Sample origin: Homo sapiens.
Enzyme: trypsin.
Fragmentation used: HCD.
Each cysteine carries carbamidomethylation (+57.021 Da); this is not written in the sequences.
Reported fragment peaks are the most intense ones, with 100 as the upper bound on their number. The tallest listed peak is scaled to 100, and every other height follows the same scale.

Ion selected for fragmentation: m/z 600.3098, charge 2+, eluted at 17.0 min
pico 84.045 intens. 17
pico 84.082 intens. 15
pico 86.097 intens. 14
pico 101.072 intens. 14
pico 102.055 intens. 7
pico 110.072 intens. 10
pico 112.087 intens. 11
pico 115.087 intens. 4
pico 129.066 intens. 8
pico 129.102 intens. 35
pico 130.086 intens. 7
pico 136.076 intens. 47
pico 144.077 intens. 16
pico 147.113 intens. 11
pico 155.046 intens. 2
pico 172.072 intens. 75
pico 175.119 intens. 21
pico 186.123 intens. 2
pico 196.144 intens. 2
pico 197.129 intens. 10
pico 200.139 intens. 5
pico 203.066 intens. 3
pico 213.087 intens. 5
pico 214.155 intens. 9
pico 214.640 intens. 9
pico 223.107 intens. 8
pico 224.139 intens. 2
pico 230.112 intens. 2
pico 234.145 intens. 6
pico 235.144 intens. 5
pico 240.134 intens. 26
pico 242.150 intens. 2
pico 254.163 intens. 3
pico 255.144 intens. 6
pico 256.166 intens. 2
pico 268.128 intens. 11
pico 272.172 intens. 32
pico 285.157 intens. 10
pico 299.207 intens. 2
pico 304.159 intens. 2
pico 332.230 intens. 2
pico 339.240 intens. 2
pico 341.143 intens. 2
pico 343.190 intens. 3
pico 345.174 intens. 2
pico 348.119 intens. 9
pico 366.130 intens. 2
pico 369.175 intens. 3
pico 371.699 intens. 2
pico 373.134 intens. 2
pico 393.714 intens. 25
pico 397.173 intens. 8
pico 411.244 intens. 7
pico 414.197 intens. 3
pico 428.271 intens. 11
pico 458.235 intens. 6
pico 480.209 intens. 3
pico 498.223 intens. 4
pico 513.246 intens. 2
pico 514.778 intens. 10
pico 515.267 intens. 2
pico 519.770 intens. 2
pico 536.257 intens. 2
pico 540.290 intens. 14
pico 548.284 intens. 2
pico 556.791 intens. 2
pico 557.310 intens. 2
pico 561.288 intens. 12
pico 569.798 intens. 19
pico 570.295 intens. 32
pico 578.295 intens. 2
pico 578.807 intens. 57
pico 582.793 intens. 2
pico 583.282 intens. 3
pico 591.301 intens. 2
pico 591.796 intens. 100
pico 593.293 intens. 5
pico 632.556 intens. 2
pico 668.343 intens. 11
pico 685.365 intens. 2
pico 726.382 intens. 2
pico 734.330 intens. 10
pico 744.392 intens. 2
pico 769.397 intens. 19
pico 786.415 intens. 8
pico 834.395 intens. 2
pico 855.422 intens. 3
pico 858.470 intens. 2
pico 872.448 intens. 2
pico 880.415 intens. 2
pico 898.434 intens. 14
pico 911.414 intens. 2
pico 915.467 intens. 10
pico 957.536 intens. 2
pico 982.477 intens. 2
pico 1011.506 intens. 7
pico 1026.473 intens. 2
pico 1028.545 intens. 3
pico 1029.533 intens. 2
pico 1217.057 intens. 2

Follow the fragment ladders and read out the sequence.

Neutral mass 1198.605 Da (precursor m/z 600.3098, 2+).

From a start of water plus a proton (19.018), the y ions read from the C-terminal end:
y1 175.119: +156.101 = R
y2 272.172: +97.053 = P
y3 428.271: +156.099 = R
y4 557.310: +129.039 = E
y5 685.365: +128.055 = Q
y6 786.415: +101.050 = T
y7 915.467: +129.052 = E
y8 1028.545: +113.078 = L/I
From the end of the y ladder to the whole peptide (MH+): 171.07 = a gap consistent with G + N

The b series is read from the N-terminus and starts from a proton (1.007):
b? 172.072: +171.065 = a gap consistent with G + N
b? 285.157: +113.085 = L/I
b? 414.197: +129.040 = E

Together the steps give <171.065>LETQERPR, with each open stretch written as its mass. L = Leu or Ile.

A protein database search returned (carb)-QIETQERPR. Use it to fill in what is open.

- (carb)-Q: calculated 171.064, observed 171.065
The peptide's calculated mass is 1198.605 Da.

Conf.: confident, 99%
Marked peaks: 175.119 -> y1, 272.172 -> y2, 428.271 -> y3, 557.310 -> y4, 685.365 -> y5, 343.190 -> y5++, 786.415 -> y6, 393.714 -> y6++, 915.467 -> y7, 458.235 -> y7++, 1028.545 -> y8, 514.778 -> y8++, 172.072 -> b1, 285.157 -> b2, 414.197 -> b3, 513.246 -> b8++, 254.163 -> y2-H2O, 255.144 -> y2-NH3, 411.244 -> y3-NH3, 540.290 -> y4-NH3, 668.343 -> y5-NH3, 769.397 -> y6-NH3, 898.434 -> y7-NH3, 268.128 -> b2-NH3, 397.173 -> b3-NH3, 498.223 -> b4-NH3, 911.414 -> b7-NH3, 144.077 -> a1, 591.301 -> prec-H2O++, 591.796 -> prec-NH3++, 230.112 -> int. TQ, 84.045 -> E-H2O immonium, 86.097 -> L/I immonium, 101.072 -> Q immonium, 102.055 -> E immonium, 112.087 -> R-NH3 immonium